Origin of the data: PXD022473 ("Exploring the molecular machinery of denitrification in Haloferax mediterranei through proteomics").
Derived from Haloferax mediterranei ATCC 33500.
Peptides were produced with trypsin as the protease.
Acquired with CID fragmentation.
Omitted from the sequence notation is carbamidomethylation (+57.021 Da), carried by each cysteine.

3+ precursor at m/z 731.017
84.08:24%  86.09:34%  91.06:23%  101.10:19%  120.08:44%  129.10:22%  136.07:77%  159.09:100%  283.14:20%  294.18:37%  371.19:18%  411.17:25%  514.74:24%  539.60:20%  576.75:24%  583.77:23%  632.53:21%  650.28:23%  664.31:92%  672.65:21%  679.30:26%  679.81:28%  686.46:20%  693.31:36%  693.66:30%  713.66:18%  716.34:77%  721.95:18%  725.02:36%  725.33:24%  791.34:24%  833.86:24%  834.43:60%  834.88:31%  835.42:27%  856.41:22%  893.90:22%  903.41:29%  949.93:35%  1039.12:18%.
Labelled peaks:
y2 294.18
y7 856.41
y9++ 583.77
y18+++ 664.31
y17-H2O++ 893.90
precursor-H2O+++ 725.02
precursor-NH3+++ 725.33
imm K-NH3 84.08
imm L/I 86.09
imm F 120.08
imm Y 136.07
imm W 159.09
Best candidate: LSWHAGGTGGTYFPLSNEFK plus a sodium ion in place of a proton (+21.982 Da), site not determined
Match confidence: 25%
Runners-up: none